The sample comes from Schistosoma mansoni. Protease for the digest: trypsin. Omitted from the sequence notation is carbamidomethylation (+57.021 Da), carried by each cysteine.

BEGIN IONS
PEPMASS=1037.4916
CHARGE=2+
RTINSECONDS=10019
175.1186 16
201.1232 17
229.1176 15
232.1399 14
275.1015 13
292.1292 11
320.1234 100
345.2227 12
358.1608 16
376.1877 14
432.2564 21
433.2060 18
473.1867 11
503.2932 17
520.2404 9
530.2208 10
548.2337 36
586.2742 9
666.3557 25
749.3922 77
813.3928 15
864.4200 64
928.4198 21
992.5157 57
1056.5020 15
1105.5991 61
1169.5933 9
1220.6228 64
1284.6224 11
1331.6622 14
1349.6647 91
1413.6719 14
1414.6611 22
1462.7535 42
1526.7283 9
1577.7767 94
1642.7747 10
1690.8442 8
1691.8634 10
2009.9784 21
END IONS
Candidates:
1) DGFIDIEDLKDM(+15.99)YASLGR (near certain)
Elemental formula: C90H140N22O32S
Calculated mass: 2072.9725 Da
Precursor mass error: -1.8 ppm
Intensity explained: 87%
Bond coverage: 15 of 17
Measured neutral mass: 2072.969 Da
Residues the ladder does not order: D1-F3
Annotation: b3+ at 320.1234; y14-CH4SO+ at 1577.7767; y12-CH4SO+ at 1349.6647; y7-CH4SO+ at 749.3922; y8-CH4SO+ at 864.4200; y11-CH4SO+ at 1220.6228; y10-CH4SO+ at 1105.5991; y9-CH4SO+ at 992.5157; y13-CH4SO+ at 1462.7535; b5+ at 548.2337; y6+ at 666.3557; y8+ at 928.4198; y4+ at 432.2564; b4+ at 433.2060; y5+ at 503.2932; int(DIE) at 358.1608; y1+ at 175.1186; y9+ at 1056.5020; y7+ at 813.3928; y12+ at 1413.6719; int(FID) at 376.1877; y2+ at 232.1399; y3+ at 345.2227; a3+ at 292.1292; y11+ at 1284.6224; int(DIED) at 473.1867; b5-H2O+ at 530.2208; y9-NH3++ at 520.2404; y10+ at 1169.5933